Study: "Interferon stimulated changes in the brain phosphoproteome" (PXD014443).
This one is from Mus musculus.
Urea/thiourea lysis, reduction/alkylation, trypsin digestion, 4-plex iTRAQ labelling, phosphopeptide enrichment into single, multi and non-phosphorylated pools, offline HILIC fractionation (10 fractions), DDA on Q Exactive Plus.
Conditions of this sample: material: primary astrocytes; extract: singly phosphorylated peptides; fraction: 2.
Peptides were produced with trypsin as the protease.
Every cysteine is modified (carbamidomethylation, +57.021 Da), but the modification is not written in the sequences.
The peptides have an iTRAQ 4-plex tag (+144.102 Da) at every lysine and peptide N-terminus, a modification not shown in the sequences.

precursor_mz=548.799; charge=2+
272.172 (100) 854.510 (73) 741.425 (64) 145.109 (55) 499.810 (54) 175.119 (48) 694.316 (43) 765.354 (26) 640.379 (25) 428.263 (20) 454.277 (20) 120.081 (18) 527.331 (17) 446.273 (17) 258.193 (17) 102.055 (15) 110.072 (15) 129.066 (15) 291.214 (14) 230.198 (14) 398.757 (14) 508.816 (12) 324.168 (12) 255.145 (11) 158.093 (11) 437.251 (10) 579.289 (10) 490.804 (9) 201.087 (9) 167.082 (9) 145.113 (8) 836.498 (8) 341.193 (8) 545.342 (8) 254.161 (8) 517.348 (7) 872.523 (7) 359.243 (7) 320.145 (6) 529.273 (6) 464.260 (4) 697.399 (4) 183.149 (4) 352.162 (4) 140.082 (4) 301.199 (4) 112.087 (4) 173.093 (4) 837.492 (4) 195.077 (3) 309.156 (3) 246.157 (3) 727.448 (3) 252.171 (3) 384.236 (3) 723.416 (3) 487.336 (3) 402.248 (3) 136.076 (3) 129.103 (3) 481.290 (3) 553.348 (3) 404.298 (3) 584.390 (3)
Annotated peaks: 175.119 y1 | 272.172 y2 | 258.193 b1 | 359.243 b2 | 446.273 b3 | 545.342 b4 | 158.093 y1-NH3 | 254.161 y2-H2O | 255.145 y2-NH3 | 341.193 y3-H3PO4 | 454.277 y4-H3PO4 | 553.348 y5-H3PO4 | 640.379 y6-H3PO4 | 741.425 y7-H3PO4 | 428.263 b3-H2O | 527.331 b4-H2O | 727.448 b6-H3PO4 | 230.198 a1 | 517.348 a4 | 499.810 prec-H3PO4²⁺ | 112.087 R-NH3 immonium | 145.109 intact tag
Candidates:
* LTSVLS[Phospho]PR, very high
PTMs: phosphorylation on S6 | Formula: C42[13C]3H82N12[15N]O16P | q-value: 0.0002 | Source protein: Rho guanine nucleotide exchange factor 17 (Arhgef17, Q80U35) | Position in protein: 901-908